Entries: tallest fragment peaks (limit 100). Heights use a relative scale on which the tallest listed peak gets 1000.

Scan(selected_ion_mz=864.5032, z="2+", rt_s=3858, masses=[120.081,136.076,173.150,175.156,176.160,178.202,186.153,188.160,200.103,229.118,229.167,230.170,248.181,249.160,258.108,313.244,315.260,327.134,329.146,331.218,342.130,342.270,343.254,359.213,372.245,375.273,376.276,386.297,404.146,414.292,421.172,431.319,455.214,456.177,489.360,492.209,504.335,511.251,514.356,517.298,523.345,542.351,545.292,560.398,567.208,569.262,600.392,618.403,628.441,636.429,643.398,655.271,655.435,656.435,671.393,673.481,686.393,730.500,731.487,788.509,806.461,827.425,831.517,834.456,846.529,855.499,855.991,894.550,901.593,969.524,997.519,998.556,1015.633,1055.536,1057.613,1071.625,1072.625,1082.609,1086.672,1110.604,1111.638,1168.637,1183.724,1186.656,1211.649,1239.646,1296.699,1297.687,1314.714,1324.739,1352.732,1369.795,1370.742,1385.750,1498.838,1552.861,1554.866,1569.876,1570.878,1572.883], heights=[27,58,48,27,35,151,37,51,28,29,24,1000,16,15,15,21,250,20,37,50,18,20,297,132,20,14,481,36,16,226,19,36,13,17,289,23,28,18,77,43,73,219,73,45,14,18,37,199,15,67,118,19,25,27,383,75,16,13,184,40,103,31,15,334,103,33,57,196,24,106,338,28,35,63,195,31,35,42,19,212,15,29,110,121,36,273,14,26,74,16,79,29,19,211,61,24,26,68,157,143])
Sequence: (tmt)-IAQEYYLELK(tmt) 99%
Modified residues: a TMT 6/10/11-plex tag on the N-terminus and a TMT 6/10/11-plex tag on K10; Chemical formula: C76[13C]8H132N14[15N]2O22; Calculated monoisotopic mass: 1726.9911 Da; Mass error: +0.4 ppm; Bonds covered: 9 of 9; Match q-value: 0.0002; Source protein: NADH dehydrogenase [ubiquinone] 1 alpha subcomplex assembly factor 4 (Ndufaf4, Q9D1H6); Location: 136-145; Organism: Mus musculus
Peak annotations: y(1) = 376.276, y(2) = 489.360, y(3) = 618.403, y(4) = 731.487, y(5) = 894.550, y(6) = 1057.613, y(7) = 1186.656, y(8) = 1314.714, y(9) = 1385.750, b(1) = 343.254, b(2) = 414.292, b(3) = 542.351, b(4) = 671.393, b(5) = 834.456, b(6) = 997.519, b(7) = 1110.604, b(8) = 1239.646, b(9) = 1352.732, y(3)-H2O = 600.392, y(7)-H2O = 1168.637, y(8)-H2O = 1296.699, y(8)-NH3 = 1297.687, a(1) = 315.260, a(2) = 386.297, a(3) = 514.356, a(4) = 643.398, a(5) = 806.461, a(6) = 969.524, a(7) = 1082.609, a(8) = 1211.649, a(9) = 1324.739, parent-H2O++ = 855.499, parent-NH3++ = 855.991, int. AQ = 200.103, int. QE = 258.108, int. YY = 327.134, int. AQE = 329.146, int. QEY = 421.172, int. EYY = 456.177, int. AQEY = 492.209, int. EYYL = 569.262, imm(Y) = 136.076, intact tag = 230.170

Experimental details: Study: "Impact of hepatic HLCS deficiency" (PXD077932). The origin of the sample is Mus musculus. Experimental condition: run type: fraction series; material: liver; genotype: Hlcs floxed; time: 24 h fasted; tmt mix: eGFP-injected control and iCre-injected Hlcs liver knockout; fraction: 6. The protein sample was treated with trypsin for digestion. Mass spectrometer: Orbitrap Fusion Lumos. Fragmentation method: HCD.